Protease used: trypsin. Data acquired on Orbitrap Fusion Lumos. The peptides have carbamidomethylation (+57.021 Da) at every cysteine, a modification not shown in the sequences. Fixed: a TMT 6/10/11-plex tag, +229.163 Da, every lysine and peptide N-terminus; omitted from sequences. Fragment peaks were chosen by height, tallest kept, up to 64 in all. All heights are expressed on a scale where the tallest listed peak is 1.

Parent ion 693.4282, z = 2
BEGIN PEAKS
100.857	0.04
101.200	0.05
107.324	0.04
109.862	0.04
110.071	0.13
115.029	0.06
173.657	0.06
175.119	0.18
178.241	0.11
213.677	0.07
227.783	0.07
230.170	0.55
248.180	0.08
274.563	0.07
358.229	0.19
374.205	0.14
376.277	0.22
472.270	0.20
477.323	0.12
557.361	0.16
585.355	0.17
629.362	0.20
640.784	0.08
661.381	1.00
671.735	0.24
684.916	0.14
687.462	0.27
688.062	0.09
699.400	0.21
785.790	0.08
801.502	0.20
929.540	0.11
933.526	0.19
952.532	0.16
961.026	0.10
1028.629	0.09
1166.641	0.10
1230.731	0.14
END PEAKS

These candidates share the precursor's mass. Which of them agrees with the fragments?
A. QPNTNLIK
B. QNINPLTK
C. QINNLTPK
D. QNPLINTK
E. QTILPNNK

The answer is B, QNINPLTK. The b and y ions that match come to 3 for A, 9 for B, 7 for C, 5 for D and 3 for E.

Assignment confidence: 99%
Fragment assignments: y1 376.28 | y2 477.32 | y4 687.46 | y5 801.50 | y7 1028.63 | b1 358.23 | b2 472.27 | b3 585.36 | b4 699.40 | a3 557.36 | parent-NH3++ 684.92 | cleaved tag 230.17